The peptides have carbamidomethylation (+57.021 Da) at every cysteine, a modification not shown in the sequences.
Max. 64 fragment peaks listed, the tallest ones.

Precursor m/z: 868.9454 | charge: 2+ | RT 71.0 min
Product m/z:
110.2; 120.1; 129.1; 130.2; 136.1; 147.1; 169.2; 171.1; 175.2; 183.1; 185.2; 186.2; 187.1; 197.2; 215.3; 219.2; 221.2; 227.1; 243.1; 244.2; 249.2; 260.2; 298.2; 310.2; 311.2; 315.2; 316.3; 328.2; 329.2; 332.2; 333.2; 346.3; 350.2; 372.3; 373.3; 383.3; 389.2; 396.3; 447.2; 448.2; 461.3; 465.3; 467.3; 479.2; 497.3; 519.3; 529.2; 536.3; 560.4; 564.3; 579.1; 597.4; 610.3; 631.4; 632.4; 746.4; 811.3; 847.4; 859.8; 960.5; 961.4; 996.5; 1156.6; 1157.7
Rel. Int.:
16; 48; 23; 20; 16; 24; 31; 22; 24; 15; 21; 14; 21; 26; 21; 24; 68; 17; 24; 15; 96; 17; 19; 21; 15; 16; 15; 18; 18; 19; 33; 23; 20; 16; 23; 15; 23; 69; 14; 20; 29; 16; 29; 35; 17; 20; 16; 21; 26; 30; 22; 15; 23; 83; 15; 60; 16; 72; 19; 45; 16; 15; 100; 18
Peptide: TFFANPVLTN[Deamidated]AVDQAK
Reliability: almost certain, 98%
Calculated mass: 1735.8781 Da; Mass error: -1.1 ppm; Measured neutral mass: 1735.876 Da
Assignments: 120.1: imm. F | 129.1: y1-H2O | 147.1: y1 | 221.2: a2 | 249.2: b2 | 328.2: y3-H2O | 346.3: y3 | 396.3: b3 | 461.3: y4 | 467.3: b4 | 560.4: y5 | 564.3: b5-NH3 | 579.1: y11++ | 631.4: y6 | 632.4: y6 M+1 | 746.4: y7 | 847.4: y8 | 960.5: y9 | 961.4: y9 M+1 | 1156.6: y11 | 1157.7: y11 M+1

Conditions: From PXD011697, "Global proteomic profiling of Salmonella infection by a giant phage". Proteolysis: trypsin. Spectrometer: Orbitrap Fusion Lumos. Fragment m/z values are accurate only to about 0.5.